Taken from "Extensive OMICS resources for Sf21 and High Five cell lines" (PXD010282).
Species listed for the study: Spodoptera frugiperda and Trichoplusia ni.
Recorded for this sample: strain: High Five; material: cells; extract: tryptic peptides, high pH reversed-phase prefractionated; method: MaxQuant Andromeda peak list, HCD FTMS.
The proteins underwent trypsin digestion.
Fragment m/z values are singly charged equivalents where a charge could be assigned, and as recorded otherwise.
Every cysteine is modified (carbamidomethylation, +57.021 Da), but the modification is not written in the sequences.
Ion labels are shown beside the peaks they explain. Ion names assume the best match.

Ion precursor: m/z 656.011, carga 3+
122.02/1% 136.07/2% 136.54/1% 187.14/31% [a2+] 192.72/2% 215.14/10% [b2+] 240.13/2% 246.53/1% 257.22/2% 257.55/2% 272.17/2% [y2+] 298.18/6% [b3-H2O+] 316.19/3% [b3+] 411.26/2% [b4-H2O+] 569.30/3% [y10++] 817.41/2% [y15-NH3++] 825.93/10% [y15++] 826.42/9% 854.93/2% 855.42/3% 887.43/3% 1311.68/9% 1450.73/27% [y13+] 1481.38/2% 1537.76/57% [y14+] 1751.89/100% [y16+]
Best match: TITISPSESGMTPVHRPR (very likely, 90%)
Formula: C83H140N26O27S
Calculated monoisotopic mass: 1965.0102 Da
Bonds covered: 6 of 17
From protein: Uncharacterized protein LOC113503390 (LOC113503390, A0A7E5WL96)
Location: 1678-1695
Residues whose order the peaks leave open: T1-I2, P6-E8, S9-R16, P17-R18